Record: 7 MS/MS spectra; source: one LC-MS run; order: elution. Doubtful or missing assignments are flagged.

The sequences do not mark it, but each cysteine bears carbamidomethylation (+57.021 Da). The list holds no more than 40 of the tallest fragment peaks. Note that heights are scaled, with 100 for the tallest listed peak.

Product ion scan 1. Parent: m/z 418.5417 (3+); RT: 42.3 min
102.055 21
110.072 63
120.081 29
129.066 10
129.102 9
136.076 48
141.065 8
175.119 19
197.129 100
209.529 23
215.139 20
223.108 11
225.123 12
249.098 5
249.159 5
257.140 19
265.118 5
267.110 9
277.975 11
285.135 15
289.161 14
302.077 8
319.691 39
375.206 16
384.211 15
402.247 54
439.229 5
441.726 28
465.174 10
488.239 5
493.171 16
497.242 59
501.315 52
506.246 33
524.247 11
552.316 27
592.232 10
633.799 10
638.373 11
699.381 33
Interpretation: ELEDEHVLNR 99%
Chemical formula: C52H84N16O20 | Calculated mass: 1252.6048 Da | Explained intensity: 52% | Cleavages seen: 8 of 9 | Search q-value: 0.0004
Peak annotations:
| m/z | ion |
|---|---|
| 110.072 | Imm-H |
| 497.242 | y8-H2O(2+) |
| 402.247 | y3 |
| 501.315 | y4 |
| 319.691 | y5(2+) |
| 506.246 | y8(2+) |
| 441.726 | y7(2+) |
| 102.055 | a1 |
| 215.139 | a2 |
| 175.119 | y1 |
| 375.206 | y6-H2O(2+) |
| 384.211 | y6(2+) |
| 289.161 | y2 |
| 225.123 | b2-H2O |
| 638.373 | y5 |
| 267.110 | internal EH |
| 249.098 | internal EH-H2O |

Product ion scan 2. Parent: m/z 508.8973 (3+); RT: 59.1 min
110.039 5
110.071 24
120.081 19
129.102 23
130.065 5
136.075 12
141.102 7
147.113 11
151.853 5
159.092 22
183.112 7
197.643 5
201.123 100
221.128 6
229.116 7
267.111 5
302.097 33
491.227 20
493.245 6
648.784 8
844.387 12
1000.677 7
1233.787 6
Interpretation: DLWEHSTYSCVK 90%
Chemical formula: C67H97N17O22S | Calculated mass: 1523.6715 Da | Explained intensity: 70% | Cleavages seen: 5 of 11 | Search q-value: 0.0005
Peak annotations:
| m/z | ion |
|---|---|
| 201.123 | a2 |
| 110.071 | Imm-H |
| 129.102 | y1-H2O |
| 159.092 | Imm-W |
| 491.227 | y8(2+) |
| 136.075 | Imm-Y |
| 844.387 | y7 |
| 147.113 | y1 |
| 648.784 | y10(2+) |
| 229.116 | b2 |
| 493.245 | y4 |
| 267.111 | internal EH |

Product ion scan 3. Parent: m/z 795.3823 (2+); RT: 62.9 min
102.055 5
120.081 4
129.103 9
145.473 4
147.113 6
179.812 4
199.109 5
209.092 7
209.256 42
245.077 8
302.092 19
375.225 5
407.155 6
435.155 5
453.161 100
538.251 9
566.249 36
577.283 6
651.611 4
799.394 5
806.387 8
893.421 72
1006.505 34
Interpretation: EPEDLISTQSDLDK 90%
Chemical formula: C66H108N16O29 | Calculated mass: 1588.7468 Da | Explained intensity: 75% | Cleavages seen: 6 of 13 | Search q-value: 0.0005
Peak annotations:
| m/z | ion |
|---|---|
| 453.161 | b4-H2O |
| 893.421 | y8 |
| 566.249 | b5-H2O |
| 1006.505 | y9 |
| 129.103 | y1-H2O |
| 806.387 | y7 |
| 245.077 | internal ED |
| 209.092 | b2-H2O |
| 147.113 | y1 |
| 577.283 | y5 |
| 102.055 | a1 |
| 375.225 | y3 |
| 199.109 | a2 |

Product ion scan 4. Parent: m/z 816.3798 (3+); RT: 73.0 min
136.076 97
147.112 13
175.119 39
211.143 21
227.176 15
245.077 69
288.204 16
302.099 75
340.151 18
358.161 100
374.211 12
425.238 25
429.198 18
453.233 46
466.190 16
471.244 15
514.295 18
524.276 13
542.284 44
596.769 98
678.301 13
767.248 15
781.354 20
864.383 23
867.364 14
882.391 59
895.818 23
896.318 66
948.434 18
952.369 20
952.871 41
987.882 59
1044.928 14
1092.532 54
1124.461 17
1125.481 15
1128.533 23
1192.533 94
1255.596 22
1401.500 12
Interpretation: HDLESAQTPLYPM(+15.99)MSESPELR 75% / HDLESAQTPLYPMM(+15.99)SESPELR 10%
The doubt is over which residue is modified.
Peak annotations under the best match:
| m/z | ion |
|---|---|
| 358.161 | internal DLE |
| 596.769 | y10(2+) |
| 136.076 | Imm-Y |
| 1192.533 | y10 |
| 882.391 | b8 |
| 1092.532 | b10 |
| 175.119 | y1 |
| 1128.533 | y10-CH4SO |
| 864.383 | b8-H2O |
| 1255.596 | b11 |
| 211.143 | internal PL |
| 781.354 | b7 |
| 514.295 | y4 |
| 948.434 | y8 |
| 340.151 | internal DLE-H2O |
| 288.204 | y2 |
| 678.301 | y11(2+) |

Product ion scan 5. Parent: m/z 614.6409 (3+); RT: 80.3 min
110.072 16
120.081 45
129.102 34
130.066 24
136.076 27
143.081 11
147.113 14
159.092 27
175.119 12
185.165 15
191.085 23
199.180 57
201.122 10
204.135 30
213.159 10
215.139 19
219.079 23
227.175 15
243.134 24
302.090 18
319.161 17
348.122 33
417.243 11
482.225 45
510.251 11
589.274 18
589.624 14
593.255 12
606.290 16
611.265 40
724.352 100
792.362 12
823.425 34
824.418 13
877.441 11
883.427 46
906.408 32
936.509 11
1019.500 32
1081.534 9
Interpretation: KAYENWNLVIEYDGK 99%
Chemical formula: C85H124N20O26 | Calculated mass: 1840.8996 Da | Explained intensity: 58% | Cleavages seen: 10 of 14 | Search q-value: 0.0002
Peak annotations:
| m/z | ion |
|---|---|
| 724.352 | y6 |
| 482.225 | y4 |
| 611.265 | y5 |
| 129.102 | y1-H2O |
| 823.425 | y7 |
| 1019.500 | b8 |
| 906.408 | b7 |
| 204.135 | y2 |
| 159.092 | Imm-W |
| 136.076 | Imm-Y |
| 243.134 | internal IE |
| 215.139 | internal IE-CO |
| 319.161 | y3 |
| 606.290 | b5 |
| 185.165 | internal LV-CO |
| 147.113 | y1 |
| 792.362 | b6 |
| 593.255 | y5-H2O |
| 510.251 | b8(2+) |
| 936.509 | y8 |
| 213.159 | internal LV |

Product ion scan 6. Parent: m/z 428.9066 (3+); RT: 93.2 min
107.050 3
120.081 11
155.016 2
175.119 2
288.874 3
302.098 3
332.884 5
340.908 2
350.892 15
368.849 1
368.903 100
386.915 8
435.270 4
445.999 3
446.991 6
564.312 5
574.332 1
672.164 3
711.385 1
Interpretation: LKGGAFFEFLR 90%
Chemical formula: C63H93N15O14 | Calculated mass: 1283.7026 Da | Explained intensity: 13% | Cleavages seen: 4 of 10 | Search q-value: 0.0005
Peak annotations:
| m/z | ion |
|---|---|
| 120.081 | Imm-F |
| 564.312 | y4 |
| 435.270 | y3 |
| 175.119 | y1 |
| 711.385 | y5 |
| 574.332 | b6 |

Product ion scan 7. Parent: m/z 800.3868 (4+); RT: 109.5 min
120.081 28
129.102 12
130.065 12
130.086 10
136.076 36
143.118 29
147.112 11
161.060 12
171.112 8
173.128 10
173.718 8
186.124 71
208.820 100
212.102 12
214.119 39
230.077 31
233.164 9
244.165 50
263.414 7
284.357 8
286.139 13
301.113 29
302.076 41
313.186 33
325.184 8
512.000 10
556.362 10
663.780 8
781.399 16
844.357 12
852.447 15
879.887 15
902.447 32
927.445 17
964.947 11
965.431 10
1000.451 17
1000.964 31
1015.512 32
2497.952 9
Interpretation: VFGCHSSSVHEEAM(+15.99)LAIGALAYATGTEFVK 90%
Chemical formula: C141H216N36O45S2 | Calculated mass: 3197.5162 Da | Explained intensity: 28% | Cleavages seen: 8 of 29 | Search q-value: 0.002
Peak annotations:
| m/z | ion |
|---|---|
| 136.076 | Imm-Y |
| 313.186 | internal AIGA |
| 1015.512 | y9 |
| 120.081 | Imm-F |
| 1000.451 | b19(2+) |
| 781.399 | y7 |
| 852.447 | y8 |
| 879.887 | b16(2+) |
| 844.357 | b15(2+) |
| 129.102 | y1-H2O |
| 147.112 | y1 |
| 964.947 | b18(2+) |
| 130.086 | y1-NH3 |

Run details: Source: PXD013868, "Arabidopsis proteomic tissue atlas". Species sampled: Arabidopsis thaliana. The sample: strain: Columbia-0; genotype: wild type. Peptides were generated by digestion with trypsin. Spectra were acquired by HCD fragmentation; the instrument was Q Exactive HF.